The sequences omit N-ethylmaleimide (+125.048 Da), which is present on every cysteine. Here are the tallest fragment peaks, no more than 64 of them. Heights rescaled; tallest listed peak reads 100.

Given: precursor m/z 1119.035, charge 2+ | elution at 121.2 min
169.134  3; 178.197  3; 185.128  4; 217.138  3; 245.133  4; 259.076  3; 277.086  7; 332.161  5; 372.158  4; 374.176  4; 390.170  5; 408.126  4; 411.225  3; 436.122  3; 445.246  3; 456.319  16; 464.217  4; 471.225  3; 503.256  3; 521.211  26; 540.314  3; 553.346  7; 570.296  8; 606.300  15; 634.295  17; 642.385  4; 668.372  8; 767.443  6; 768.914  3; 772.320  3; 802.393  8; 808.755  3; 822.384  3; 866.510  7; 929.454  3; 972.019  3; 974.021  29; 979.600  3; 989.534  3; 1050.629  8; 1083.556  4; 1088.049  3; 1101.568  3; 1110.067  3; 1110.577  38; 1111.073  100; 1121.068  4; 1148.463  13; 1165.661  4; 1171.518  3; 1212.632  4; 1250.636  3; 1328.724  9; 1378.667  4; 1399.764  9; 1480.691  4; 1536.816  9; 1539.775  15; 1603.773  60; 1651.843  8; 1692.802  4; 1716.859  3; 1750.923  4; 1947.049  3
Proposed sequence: LMEM[+15.9949]IPQEEMTM[+15.9949]VADPIVK (favoured); alternatively LM[+15.9949]EMIPQEEMTM[+15.9949]VADPIVK (outside chance)
Positional isomers that this scan does not fully resolve.
Precursor neutral mass: 2236.055 Da
Matched peaks for the first candidate:
169.134  3 = unknown; 178.197  3 = unknown; 185.128  4 = unknown; 217.138  3 = a_2; 245.133  4 = b_2; 259.076  3 = unknown; 277.086  7 = unknown; 332.161  5 = unknown; 372.158  4 = internal EM[+15.9949]I-H2O; 374.176  4 = b_3; 390.170  5 = internal EM[+15.9949]I; 408.126  4 = internal MEM[+15.9949]; 411.225  3 = unknown; 436.122  3 = unknown; 445.246  3 = unknown; 456.319  16 = y_4; 464.217  4 = unknown; 471.225  3 = unknown; 503.256  3 = unknown; 521.211  26 = b_4; 540.314  3 = unknown; 553.346  7 = unknown; 570.296  8 = b_5-CH4SO; 606.300  15 = a_5; 634.295  17 = b_5; 642.385  4 = y_6; 668.372  8 = unknown; 767.443  6 = unknown; 768.914  3 = unknown; 772.320  3 = unknown; 802.393  8 = y_14++; 808.755  3 = unknown; 822.384  3 = unknown; 866.510  7 = unknown; 929.454  3 = unknown; 972.019  3 = unknown; 974.021  29 = unknown; 979.600  3 = unknown; 989.534  3 = y_9; 1050.629  8 = unknown; 1083.556  4 = unknown; 1088.049  3 = unknown; 1101.568  3 = unknown; 1110.067  3 = unknown; 1110.577  38 = unknown; 1111.073  100 = unknown; 1121.068  4 = unknown; 1148.463  13 = unknown; 1165.661  4 = unknown; 1171.518  3 = unknown; 1212.632  4 = unknown; 1250.636  3 = unknown; 1328.724  9 = unknown; 1378.667  4 = y_12; 1399.764  9 = unknown; 1480.691  4 = unknown; 1536.816  9 = unknown; 1539.775  15 = y_14-CH4SO; 1603.773  60 = y_14; 1651.843  8 = unknown; 1692.802  4 = unknown; 1716.859  3 = y_15; 1750.923  4 = unknown; 1947.049  3 = unknown

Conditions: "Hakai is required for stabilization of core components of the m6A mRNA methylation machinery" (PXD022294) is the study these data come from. Taxonomy: Drosophila melanogaster. Conditions of this sample: strain: S2R+; material: cells; silac mix: Hakai knockdown (heavy) vs lacZ control knockdown (light), forward. The digestion used trypsin. Instrument used: Q Exactive Plus. Fragmentation used: HCD.